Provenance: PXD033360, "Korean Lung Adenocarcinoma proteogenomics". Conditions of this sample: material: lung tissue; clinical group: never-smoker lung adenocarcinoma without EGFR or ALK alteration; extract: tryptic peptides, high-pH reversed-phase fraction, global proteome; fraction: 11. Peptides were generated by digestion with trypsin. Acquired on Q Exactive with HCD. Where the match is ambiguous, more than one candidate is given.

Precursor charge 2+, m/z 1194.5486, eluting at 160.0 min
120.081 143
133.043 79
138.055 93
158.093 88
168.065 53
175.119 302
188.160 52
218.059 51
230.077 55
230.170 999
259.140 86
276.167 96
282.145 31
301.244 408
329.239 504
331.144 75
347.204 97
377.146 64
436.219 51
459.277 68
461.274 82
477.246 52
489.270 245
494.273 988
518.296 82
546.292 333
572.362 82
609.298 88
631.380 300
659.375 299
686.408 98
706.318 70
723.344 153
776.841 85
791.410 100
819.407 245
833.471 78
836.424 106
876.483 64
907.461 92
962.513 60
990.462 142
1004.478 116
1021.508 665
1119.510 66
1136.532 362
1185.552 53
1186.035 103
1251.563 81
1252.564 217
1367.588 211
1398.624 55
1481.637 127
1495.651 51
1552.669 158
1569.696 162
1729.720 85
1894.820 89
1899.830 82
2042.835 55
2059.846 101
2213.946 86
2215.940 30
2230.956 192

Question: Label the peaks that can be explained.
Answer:
y1: 175.119
y2: 276.167
y3: 347.204
y4: 494.273
y5: 609.298
y6: 723.344
y7: 836.424
y8: 907.461
y9: 1021.508
y10: 1136.532
y11: 1251.563
y12: 1398.624
y14: 1569.696
y15: 1729.720
y17: 1899.830
y18: 2059.846
b1: 329.239
b2: 489.270
b3: 546.292
b4: 659.375
b5: 819.407
b7: 990.462
b9: 1252.564
b10: 1367.588
b11: 1481.637
b12: 1552.669
b15: 1894.820
y1-NH3: 158.093
y2-NH3: 259.140
y4-NH3: 477.246
y6-NH3: 706.318
y9-NH3: 1004.478
y13-NH3: 1495.651
y14-NH3++: 776.841
y18-NH3: 2042.835
a1: 301.244
a2: 461.274
a3: 518.296
a4: 631.380
a5: 791.410
p-H2O++: 1185.552
p-NH3++: 1186.035
int(C(cam)G): 218.059
int(DN): 230.077
int(C(cam)GL): 331.144
int(NFD): 377.146
Imm-F: 120.081
Imm-C(cam): 133.043
intact tag: 230.170

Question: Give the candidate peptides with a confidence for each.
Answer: (tmt)-VC(cam)GLC(cam)GNFDDNAINDFATR (99%)